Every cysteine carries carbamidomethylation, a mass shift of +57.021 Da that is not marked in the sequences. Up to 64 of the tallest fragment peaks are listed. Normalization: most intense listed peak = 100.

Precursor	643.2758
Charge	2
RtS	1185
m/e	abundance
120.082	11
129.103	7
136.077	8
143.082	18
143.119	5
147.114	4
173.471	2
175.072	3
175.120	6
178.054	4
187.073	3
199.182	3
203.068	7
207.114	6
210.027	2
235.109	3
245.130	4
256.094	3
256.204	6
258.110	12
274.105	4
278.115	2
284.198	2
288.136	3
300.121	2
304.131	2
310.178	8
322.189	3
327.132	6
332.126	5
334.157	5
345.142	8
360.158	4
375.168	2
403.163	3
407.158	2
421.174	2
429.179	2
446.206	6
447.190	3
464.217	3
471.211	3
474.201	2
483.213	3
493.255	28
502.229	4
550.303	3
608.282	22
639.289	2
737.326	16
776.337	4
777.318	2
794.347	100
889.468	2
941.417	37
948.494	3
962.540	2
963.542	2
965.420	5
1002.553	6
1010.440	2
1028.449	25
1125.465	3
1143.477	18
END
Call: AADSFGEDGNFR
Assignment confidence: 0.99
Runners-up: -
PTMs: none; Formula: C54H76N16O21; Calculated mass: 1284.5371 Da; Precursor mass error: -0.0 ppm; Explained intensity: 74%; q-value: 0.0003; Species: Kuenenia stuttgartiensis; Order not fixed by the main ion series: G9-N10
Peak labels:
  175.120 y1 +R
  322.189 y2 +F
  493.255 y4 +GN
  608.282 y5 +D
  737.326 y6 +E
  794.347 y7 +G
  941.417 y8 +F
  471.211 y8^2
  1028.449 y9 +S
  1143.477 y10 +D
  143.082 b2 +AA
  258.110 b3 +D
  345.142 b4 +S
  360.158 y6-H2O^2
  776.337 y7-H2O
  777.318 y7-NH3
  1010.440 y9-H2O
  1125.465 y10-H2O
  327.132 b4-H2O
  474.201 b5-H2O
  175.072 int DS-CO
  187.073 int AD
  203.068 int DS
  207.114 int SF-CO
  235.109 int SF
  256.094 int ADS-H2O
  274.105 int ADS
  407.158 int DSFG
  421.174 int ADSF
  120.082 F immonium

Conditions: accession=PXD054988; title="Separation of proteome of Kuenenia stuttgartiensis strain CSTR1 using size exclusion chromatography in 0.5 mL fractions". Species: Candidatus Kuenenia stuttgartensis. enzyme=trypsin. The peptide ions were fragmented by HCD; the mass spectrometer was Orbitrap Fusion.